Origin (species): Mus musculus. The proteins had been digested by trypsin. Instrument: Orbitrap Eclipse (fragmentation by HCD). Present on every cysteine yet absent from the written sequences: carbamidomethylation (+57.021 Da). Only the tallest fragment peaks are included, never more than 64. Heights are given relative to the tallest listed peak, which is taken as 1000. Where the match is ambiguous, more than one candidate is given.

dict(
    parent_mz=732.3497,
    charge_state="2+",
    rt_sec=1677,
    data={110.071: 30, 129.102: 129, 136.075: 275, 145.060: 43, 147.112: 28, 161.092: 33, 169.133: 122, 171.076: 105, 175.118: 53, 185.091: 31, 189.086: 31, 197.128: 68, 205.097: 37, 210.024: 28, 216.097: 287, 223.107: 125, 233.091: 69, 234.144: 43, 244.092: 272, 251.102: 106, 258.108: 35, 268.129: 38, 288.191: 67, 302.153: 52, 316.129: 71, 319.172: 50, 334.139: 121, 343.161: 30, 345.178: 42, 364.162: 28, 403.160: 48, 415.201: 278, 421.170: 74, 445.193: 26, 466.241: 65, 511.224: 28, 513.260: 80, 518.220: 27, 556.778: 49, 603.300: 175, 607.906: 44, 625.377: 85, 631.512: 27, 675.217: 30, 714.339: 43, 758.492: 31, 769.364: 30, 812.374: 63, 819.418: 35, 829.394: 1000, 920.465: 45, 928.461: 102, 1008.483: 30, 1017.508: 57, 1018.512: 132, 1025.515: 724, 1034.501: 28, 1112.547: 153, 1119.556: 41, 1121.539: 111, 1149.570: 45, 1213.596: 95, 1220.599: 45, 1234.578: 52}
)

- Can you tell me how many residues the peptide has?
  13 residues.

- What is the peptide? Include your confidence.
  YSTSPVPEHFGSR
Confidence in the match: 99%

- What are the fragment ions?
  829.394 y7
1025.515 y9
415.201 y7++
136.075 immonium Y
603.300 y5
1112.547 y10
223.107 a2
169.133 int PV-CO
334.139 b3-H2O
251.102 b2
171.076 int ST-H2O
928.461 y8
1213.596 y11
513.260 y9++
421.170 b4-H2O
233.091 b2-H2O
197.128 int PV
466.241 y4
812.374 y7-NH3
175.118 y1
319.172 y3
556.778 y10++
714.339 b7-H2O
145.060 int GS
205.097 int FG
161.092 int ST-CO
185.091 int SP
189.086 int ST
110.071 immonium H
1008.483 y9-NH3
364.162 int PEH
518.220 b5-H2O

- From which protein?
  RelA-associated inhibitor (Ppp1r13l, Q5I1X5), residues 70 to 82.

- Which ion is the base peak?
  Peak at m/z 829.394, assigned y7: the last 7 residues (PEHFGSR), charge 1+.